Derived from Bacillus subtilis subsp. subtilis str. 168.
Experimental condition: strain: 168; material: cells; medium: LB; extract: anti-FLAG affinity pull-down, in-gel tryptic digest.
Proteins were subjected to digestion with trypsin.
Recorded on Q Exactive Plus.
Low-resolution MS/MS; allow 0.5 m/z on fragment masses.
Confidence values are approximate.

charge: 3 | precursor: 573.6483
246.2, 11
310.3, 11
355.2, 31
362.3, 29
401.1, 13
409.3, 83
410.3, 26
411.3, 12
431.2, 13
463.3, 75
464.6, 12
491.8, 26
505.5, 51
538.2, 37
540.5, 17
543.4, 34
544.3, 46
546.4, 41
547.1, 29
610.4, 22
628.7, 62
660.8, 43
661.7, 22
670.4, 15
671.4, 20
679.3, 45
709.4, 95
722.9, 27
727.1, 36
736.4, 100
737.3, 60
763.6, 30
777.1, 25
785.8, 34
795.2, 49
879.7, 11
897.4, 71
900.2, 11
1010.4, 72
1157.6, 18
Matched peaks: y6++ (355.2), y3+ (362.3), y4+ (463.3), y5-H2O+ (544.3), b5+ (610.4), b11++ (628.7), b12-H2O++ (670.4), b12++ (679.3), y6+ (709.4), b13++ (736.4), b8+ (897.4), b9+ (1010.4), b10+ (1157.6)
Peptide matches:
#1 (+42.01)-KVQLVGDDLFVTNTK	favoured, 75%
Neutral mass: 1717.923 Da